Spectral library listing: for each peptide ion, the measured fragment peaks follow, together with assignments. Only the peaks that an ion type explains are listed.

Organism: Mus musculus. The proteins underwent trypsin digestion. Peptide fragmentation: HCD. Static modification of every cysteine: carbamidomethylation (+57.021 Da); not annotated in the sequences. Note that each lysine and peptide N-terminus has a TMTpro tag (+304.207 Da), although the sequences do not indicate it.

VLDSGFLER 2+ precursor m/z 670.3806
120.081; 16 "immonium F" | 158.092; 5 "y1-NH3" | 175.119; 40 "y1" | 243.134; 4 "LE internal" | 287.135; 5 "y2-NH3" | 292.129; 2 "SGF internal" | 304.161; 2 "y2" | 305.214; 6 "cleaved tag" |
376.288; 7 "a1" | 400.219; 4 "y3-NH3" | 404.283; 19 "b1" | 417.245; 2 "y3" | 517.368; 6 "b2" | 564.314; 2 "y4" | 621.336; 4 "y5" | 632.394; 47 "b3" |
661.376; 8 "p-H2O²⁺" | 690.355; 2 "y6-H2O" | 691.341; 2 "y6-NH3" | 708.367; 100 "y6" | 719.424; 3 "b4" | 776.448; 17 "b5" | 806.369; 2 "y7-NH3" | 823.394; 9 "y7" |
895.521; 6 "a6" | 923.516; 26 "b6" | 936.479; 21 "y8" | 1036.603; 11 "b7" | 1165.644; 15 "b8"
P(correct): 99%

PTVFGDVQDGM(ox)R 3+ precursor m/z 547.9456
120.081; 100 "immonium F" | 175.119; 8 "y1" | 305.214; 15 "cleaved tag" | 315.178; 15 "y3-CH4SO" | 320.124; 17 "FGD internal" | 379.176; 15 "y3" | 430.205; 10 "y4-CH4SO" | 485.305; 17 "b2-H2O" |
494.203; 16 "y4" | 503.315; 37 "b2" | 558.263; 20 "y5-CH4SO" | 574.389; 15 "a3" | 584.373; 16 "b3-H2O" | 602.383; 72 "b3" | 605.233; 7 "y5-NH3" | 622.261; 32 "y5" |
657.331; 9 "y6-CH4SO" | 721.329; 10 "y6" | 749.452; 8 "b4" | 772.357; 8 "y7-CH4SO" | 829.380; 21 "y8-CH4SO" | 836.357; 8 "y7" | 893.378; 27 "y8" | 921.500; 37 "b6" |
976.447; 11 "y9-CH4SO" | 1040.447; 9 "y9"
P(correct): 99%

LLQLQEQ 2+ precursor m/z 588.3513
147.076; 36 "y1" | 242.150; 12 "LQ internal" | 258.108; 48 "y2-H2O" | 276.119; 7 "y2" | 305.214; 3 "cleaved tag" | 371.193; 3 "LQE internal" | 386.167; 8 "y3-H2O" | 387.151; 3 "y3-NH3" |
390.304; 5 "a1" | 404.178; 2 "y3" | 418.299; 31 "b1" | 500.235; 1 "y4-NH3" | 503.389; 2 "a2" | 517.263; 1 "y4" | 531.383; 38 "b2" | 631.447; 7 "a3" |
659.441; 100 "b3" | 744.531; 6 "a4" | 755.499; 3 "b4-NH3" | 772.525; 46 "b4" | 872.590; 5 "a5" | 883.558; 2 "b5-NH3" | 900.584; 36 "b5" | 1001.633; 2 "a6" |
1012.602; 2 "b6-NH3" | 1029.626; 17 "b6"
P(correct): 99%

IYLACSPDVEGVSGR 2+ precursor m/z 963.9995
136.076; 8 "immonium Y" | 158.092; 6 "y1-NH3" | 175.119; 17 "y1" | 213.087; 6 "PD internal" | 300.119; 6 "SPD internal" | 302.147; 8 "y3-NH3" | 305.214; 30 "cleaved tag" | 319.172; 11 "y3" |
390.303; 28 "a1" | 418.299; 81 "b1" | 475.263; 50 "y5" | 553.367; 6 "a2" | 581.363; 40 "b2" | 604.304; 9 "y6" | 694.446; 39 "b3" | 703.373; 100 "y7" |
765.483; 26 "b4" | 801.370; 4 "y8-NH3" | 897.521; 6 "a5" | 915.452; 24 "y9" | 925.513; 22 "b5" | 1002.484; 20 "y10" | 1012.546; 19 "b6" | 1162.515; 29 "y11" |
1224.627; 23 "b8" | 1233.553; 49 "y12" | 1323.698; 5 "b9" | 1346.639; 33 "y13" | 1452.736; 13 "b10" | 1509.701; 83 "y14"
P(correct): 99%